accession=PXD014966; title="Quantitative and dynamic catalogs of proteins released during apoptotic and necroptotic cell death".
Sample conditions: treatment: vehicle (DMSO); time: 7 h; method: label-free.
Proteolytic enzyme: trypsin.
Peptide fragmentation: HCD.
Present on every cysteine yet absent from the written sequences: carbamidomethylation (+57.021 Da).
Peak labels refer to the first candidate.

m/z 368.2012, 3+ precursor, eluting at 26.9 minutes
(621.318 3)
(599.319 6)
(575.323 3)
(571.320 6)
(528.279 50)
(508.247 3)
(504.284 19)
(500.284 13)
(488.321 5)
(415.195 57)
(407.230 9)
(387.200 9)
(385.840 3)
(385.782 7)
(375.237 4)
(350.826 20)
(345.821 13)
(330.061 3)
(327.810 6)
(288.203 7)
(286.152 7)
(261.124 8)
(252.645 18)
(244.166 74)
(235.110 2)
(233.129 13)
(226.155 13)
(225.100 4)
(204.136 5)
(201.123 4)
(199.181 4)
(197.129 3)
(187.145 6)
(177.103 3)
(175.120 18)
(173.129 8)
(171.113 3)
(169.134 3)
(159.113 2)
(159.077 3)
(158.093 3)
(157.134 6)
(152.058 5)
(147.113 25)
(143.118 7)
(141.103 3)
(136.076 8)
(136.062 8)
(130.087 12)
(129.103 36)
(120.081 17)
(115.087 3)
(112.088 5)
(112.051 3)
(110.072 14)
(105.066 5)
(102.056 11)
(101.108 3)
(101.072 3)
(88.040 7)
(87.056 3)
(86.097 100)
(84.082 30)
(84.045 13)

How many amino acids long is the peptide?
The peptide is 9 residues long.

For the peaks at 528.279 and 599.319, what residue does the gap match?
The difference is 71.040, which corresponds to alanine (A), residue mass 71.037.

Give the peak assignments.
m/z 86.097: imm. L/I
m/z 244.166: y2
m/z 415.195: b3
m/z 528.279: b4
m/z 129.103: y1-H2O
m/z 84.082: imm. K-NH3
m/z 147.113: y1
m/z 504.284: y4
m/z 252.645: y4 2+
m/z 500.284: a4
m/z 233.129: int PY-CO
m/z 84.045: imm. E-H2O
m/z 226.155: y2-H2O
m/z 130.087: y1-NH3
m/z 102.056: imm. E
m/z 407.230: y3
m/z 387.200: a3
m/z 261.124: int PY
m/z 136.076: imm. Y
m/z 286.152: b2
m/z 599.319: b5
m/z 571.320: a5
m/z 112.088: imm. R-NH3
m/z 575.323: y5
m/z 101.108: imm. K

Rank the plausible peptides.
REELAPYPK - firm, 99%